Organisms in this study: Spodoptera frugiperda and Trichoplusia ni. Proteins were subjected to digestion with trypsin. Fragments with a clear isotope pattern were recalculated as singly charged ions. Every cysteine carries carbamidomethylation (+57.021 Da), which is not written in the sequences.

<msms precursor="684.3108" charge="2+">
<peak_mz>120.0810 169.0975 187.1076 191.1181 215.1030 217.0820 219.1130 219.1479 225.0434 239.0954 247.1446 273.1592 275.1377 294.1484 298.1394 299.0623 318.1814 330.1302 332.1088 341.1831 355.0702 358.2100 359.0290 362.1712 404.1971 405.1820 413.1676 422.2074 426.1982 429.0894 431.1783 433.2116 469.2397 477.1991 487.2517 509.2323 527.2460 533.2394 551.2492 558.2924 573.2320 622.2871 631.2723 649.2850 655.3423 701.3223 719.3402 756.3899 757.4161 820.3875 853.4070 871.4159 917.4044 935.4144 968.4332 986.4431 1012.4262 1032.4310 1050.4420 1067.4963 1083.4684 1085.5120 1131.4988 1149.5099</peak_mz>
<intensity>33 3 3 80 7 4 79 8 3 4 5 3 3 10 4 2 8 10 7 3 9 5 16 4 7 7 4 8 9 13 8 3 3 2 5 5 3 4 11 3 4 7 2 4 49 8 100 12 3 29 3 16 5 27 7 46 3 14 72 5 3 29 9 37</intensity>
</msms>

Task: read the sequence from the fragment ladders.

The neutral mass is 1366.607 Da for the 2+ precursor at m/z 684.3108.

We read the y series from the C-terminus, starting from water plus a proton (19.018):
y2 294.1484: +275.1306 = a gap that may be F + Q, or K + M(+15.99) (this step gives no order)
y3 422.2074: +128.0590 = Q
y4 551.2492: +129.0418 = E
y5 622.2871: +71.0379 = A
y6 719.3402: +97.0531 = P
y7 820.3875: +101.0473 = T
y8 935.4144: +115.0269 = D
y9 1050.4420: +115.0276 = D
y10 1149.5099: +99.0679 = V
Between the last y ion and the whole peptide (MH+): 218.10 = a gap that may be A + F (this step gives no order)

Here is the b series, read from the N-terminus and starting from a proton (1.007):
b2 219.1130: +218.1057 = a gap that may be A + F (this step gives no order)
b3 318.1814: +99.0684 = V
b4 433.2116: +115.0302 = D
b6 649.2850: +216.0734 = a gap that may be D + T, or E + S (this step gives no order)

So far the sequence reads {218.1057}VDDTPAEQ{275.1306}, with masses in place of the unread parts.

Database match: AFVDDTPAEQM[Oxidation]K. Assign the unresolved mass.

218.1057: AF, 218.106 by calculation
275.1306: M[Oxidation]K, 275.130 by calculation
Whole peptide: calculated 1366.607 Da, measured 1366.607.

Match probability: 0.99
Labelled peaks:
mz,ion
120.0810,imm. F
169.0975,internal PA
187.1076,internal VD-CO
191.1181,a2
215.1030,internal VD
217.0820,internal DT
219.1130,b2
219.1479,internal FV-CO
247.1446,internal FV
294.1484,y2
298.1394,internal PAE
318.1814,b3
330.1302,internal VDD
332.1088,internal DDT
358.2100,y3-CH4SO
362.1712,internal FVD
404.1971,y3-H2O
405.1820,y3-NH3
422.2074,y3
426.1982,internal PAEQ
431.1783,internal VDDT
433.2116,b4
477.1991,internal FVDD
487.2517,y4-CH4SO
533.2394,y4-H2O
551.2492,y4
558.2924,y5-CH4SO
573.2320,internal PAEQM[Oxidation]
622.2871,y5
631.2723,b6-H2O
649.2850,b6
655.3423,y6-CH4SO
719.3402,y6
756.3899,y7-CH4SO
820.3875,y7
871.4159,y8-CH4SO
917.4044,y8-H2O
935.4144,y8
986.4431,y9-CH4SO
1032.4310,y9-H2O
1050.4420,y9
1085.5120,y10-CH4SO
1131.4988,y10-H2O
1149.5099,y10